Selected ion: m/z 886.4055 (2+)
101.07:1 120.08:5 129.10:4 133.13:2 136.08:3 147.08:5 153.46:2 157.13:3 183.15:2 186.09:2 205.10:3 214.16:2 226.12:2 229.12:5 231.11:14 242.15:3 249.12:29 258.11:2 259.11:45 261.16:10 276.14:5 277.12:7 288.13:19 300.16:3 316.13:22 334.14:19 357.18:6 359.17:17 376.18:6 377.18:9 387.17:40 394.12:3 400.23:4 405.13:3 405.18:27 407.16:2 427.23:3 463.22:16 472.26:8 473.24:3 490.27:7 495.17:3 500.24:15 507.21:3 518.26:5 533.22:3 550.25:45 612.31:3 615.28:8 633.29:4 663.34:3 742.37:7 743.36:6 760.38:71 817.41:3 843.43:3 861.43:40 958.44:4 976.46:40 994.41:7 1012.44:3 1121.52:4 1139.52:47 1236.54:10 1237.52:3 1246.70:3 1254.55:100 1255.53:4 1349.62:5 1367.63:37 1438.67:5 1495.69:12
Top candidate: EFGAIDYDTPISSDNK
Est. probability: 0.99
Calculated monoisotopic mass: 1770.7948 Da | Error: +0.9 ppm | Intensity explained: 85% | Protein match: Uncharacterized protein (KIW84_076871, A0A9D5A003) | Location: 119-134 | Measured neutral mass: 1770.796 Da | Residues whose order the peaks leave open: E1-F2, N15-K16
Marked peaks:
y2: 261.16
y3: 376.18
y4: 463.22
y5: 550.25
y6: 663.34
y7: 760.38
y8: 861.43
y9: 976.46
y10: 1139.52
y11: 1254.55
y12: 1367.63
y13: 1438.67
y14: 1495.69
b2: 277.12
b3: 334.14
b4: 405.18
b5: 518.26
b6: 633.29
y1-H2O: 129.10
y5-NH3: 533.22
y7-H2O: 742.37
y7-NH3: 743.36
y9-H2O: 958.44
y11-H2O: 1236.54
y11-NH3: 1237.52
y12-H2O: 1349.62
b2-H2O: 259.11
b3-H2O: 316.13
b4-H2O: 387.17
b6-H2O: 615.28
b9-H2O: 994.41
a2: 249.12
a4: 377.18
a5: 490.27
int FG: 205.10
int ID: 229.12
int GAI: 242.15
int FGA: 276.14
int AID: 300.16
int GAID: 357.18
int DYD: 394.12
int DYDT: 495.17
int IDYD: 507.21
immonium F: 120.08
immonium Y: 136.08

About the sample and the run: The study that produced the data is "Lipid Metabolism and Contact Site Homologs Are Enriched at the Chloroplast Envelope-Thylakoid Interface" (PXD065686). The material is from Lathyrus oleraceus. Sample details: material: chloroplast membrane fraction; extract: sucrose gradient membrane fraction, in-gel tryptic digest. Protease used: trypsin. Mass spectrometer: Orbitrap Eclipse.